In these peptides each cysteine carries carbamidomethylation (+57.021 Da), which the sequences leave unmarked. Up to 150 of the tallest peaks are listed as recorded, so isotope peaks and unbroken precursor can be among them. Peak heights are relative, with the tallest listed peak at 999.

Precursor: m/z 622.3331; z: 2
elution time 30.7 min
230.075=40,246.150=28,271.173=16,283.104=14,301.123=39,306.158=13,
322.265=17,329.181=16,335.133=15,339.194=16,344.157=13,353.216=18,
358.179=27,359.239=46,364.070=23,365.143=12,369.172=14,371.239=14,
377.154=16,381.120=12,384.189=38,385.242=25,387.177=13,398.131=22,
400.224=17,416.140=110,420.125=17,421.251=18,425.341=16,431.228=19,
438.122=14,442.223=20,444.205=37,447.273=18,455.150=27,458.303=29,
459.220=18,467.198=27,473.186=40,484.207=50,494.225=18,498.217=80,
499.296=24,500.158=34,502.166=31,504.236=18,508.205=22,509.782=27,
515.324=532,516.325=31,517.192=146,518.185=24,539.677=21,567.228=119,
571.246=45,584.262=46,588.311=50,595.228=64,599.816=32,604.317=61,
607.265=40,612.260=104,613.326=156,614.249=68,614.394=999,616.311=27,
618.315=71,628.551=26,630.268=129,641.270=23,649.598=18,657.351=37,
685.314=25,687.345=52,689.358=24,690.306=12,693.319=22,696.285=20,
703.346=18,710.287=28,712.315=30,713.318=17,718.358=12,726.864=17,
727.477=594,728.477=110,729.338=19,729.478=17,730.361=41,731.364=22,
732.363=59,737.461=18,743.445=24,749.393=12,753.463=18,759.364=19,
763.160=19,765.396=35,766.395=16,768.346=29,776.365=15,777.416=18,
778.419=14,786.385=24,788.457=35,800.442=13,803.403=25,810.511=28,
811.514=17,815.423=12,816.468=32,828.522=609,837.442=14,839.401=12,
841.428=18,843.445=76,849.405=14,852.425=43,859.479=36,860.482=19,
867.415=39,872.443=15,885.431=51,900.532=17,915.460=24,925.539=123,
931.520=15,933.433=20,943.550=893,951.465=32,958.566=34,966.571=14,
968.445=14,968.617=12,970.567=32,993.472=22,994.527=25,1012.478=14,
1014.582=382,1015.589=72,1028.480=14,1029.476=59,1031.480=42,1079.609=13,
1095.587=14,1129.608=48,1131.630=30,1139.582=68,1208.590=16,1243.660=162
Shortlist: {"NDADTLVGVIAR": 0.99}
PTMs: none
Molecular formula: C52H90N16O19
Calculated mass: 1242.6568 Da
Error: -4.2 ppm
Share of listed intensity explained: 64%
Bond coverage: 10 of 11
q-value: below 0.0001
Observed mass: 1242.652 Da
Residues the ladder does not order: A11-R12
Fragment assignments:
ion	m/z
y(2)	246.150
y(3)	359.239
y(4)	458.303
y(5)	515.324
y(6)	614.394
y(7)	727.477
y(8)	828.522
y(9)	943.550
y(10)	1014.582
y(11)	1129.608
b(2)	230.075
b(4)	416.140
b(5)	517.192
b(6)	630.268
b(7)	729.338
b(9)	885.431
y(8)-H2O	810.511
y(9)-H2O	925.539
y(10)-NH3^2+	499.296
b(3)-H2O	283.104
b(4)-H2O	398.131
b(5)-NH3	500.158
b(6)-H2O	612.260
b(7)-NH3	712.315
b(8)-H2O	768.346
b(9)-H2O	867.415
precursor-H2O^2+	613.326
precursor	1243.660
y(5) iso1	516.325
b(7)-NH3 iso1	713.318
y(7) iso1	728.477
y(7) iso2	729.478
y(8)-H2O iso1	811.514
y(10) iso1	1015.589

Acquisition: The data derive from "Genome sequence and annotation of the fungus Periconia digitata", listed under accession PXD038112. The sample under study is from Periconia digitata. Cleaved with trypsin. The instrument in this experiment was timsTOF Pro.